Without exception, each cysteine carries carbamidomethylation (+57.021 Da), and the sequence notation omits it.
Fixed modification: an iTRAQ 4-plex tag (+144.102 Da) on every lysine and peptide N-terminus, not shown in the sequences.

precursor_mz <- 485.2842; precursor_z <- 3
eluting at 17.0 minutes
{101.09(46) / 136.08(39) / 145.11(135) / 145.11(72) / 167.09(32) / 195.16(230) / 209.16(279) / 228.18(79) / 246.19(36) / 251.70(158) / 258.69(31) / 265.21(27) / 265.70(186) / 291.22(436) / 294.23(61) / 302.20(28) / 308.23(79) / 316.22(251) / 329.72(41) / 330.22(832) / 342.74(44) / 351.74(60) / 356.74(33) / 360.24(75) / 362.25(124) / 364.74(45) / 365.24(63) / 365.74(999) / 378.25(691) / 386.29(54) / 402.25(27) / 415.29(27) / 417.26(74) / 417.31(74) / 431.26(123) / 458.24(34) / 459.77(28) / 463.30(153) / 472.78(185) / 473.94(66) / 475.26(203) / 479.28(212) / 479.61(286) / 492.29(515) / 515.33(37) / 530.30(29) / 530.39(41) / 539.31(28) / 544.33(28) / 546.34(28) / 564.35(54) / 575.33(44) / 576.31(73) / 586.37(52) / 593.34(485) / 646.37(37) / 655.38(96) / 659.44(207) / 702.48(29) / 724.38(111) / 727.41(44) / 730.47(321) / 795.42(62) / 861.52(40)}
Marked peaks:
209.16 → b_1++
265.70 → b_2++
291.22 → y_1
330.22 → b_3++
356.74 → b_4-H2O++
360.24 → y_2-H2O
365.74 → b_4++
378.25 → y_2
417.31 → b_1
431.26 → b_5++
472.78 → b_6-H2O++
475.26 → y_3-NH3
479.28 → precursor-H2O+++
479.61 → precursor-NH3+++
492.29 → y_3
530.39 → b_2
575.33 → y_4-H2O
576.31 → y_4-NH3
593.34 → y_4
659.44 → b_3
702.48 → a_4
724.38 → y_5
730.47 → b_4
795.42 → y_6
861.52 → b_5
Putative peptide: KLEAMTNSK
Certainty: 99%
Formula: C54[13C]9H112N15[15N]3O18S; Matched intensity: 72%; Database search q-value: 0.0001; Protein match: Vinculin (VCL, P18206); Taxon: Homo sapiens; Measured neutral mass: 1452.831 Da

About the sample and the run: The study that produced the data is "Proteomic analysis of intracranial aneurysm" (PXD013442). The origin of the sample is Homo sapiens. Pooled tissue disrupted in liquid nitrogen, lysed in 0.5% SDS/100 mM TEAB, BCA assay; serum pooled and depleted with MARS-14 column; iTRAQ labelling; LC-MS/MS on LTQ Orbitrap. Recorded for this sample: material: brain vessel tissue; groups in itraq mix: control and three intracranial aneurysm subgroups (pooled). The protease here was trypsin. The instrument was LTQ Orbitrap, and the fragmentation method was HCD.